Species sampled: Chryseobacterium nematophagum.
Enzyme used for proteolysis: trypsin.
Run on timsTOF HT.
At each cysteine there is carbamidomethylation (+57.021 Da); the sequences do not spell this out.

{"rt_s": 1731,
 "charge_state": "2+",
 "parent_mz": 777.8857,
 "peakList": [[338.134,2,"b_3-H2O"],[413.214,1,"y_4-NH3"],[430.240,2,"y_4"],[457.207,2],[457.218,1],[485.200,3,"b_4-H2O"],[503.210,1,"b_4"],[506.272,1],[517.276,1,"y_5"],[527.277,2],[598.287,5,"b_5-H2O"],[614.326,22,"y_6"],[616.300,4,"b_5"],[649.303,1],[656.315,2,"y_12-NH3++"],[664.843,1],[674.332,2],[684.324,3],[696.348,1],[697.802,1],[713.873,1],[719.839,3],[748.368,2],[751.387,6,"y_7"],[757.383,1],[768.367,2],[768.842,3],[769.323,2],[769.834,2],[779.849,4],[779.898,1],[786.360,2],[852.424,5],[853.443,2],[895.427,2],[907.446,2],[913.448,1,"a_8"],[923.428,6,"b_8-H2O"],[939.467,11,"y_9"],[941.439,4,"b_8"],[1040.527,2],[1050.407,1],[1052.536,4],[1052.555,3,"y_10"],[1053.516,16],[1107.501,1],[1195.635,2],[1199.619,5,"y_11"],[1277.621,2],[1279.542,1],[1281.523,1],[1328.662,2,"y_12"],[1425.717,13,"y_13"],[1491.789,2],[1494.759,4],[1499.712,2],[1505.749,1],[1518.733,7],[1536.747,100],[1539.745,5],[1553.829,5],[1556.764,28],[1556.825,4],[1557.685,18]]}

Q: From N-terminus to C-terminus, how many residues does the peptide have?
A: The peptide is 14 residues long.

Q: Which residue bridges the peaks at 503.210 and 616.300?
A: For a gap of 113.090, the match is leucine or isoleucine (L/I), with residue mass 113.084.

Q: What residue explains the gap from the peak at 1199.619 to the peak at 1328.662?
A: The separation is 129.043, consistent with glutamate (E) at residue mass 129.043.

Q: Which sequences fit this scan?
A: Q(deam)PEFLSTHPSPGTR (confidence 99%)

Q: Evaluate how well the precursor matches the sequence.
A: The theoretical value, m/z 777.8810, yields a relative error of +6.1 ppm.

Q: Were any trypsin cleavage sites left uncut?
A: No.

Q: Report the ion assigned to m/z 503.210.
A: At m/z 503.210: b_4, corresponding to the first 4 residues (QPEF), charge 1+.

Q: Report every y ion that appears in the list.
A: y4, y5, y6, y7, y9, y10, y11, y12 and y13.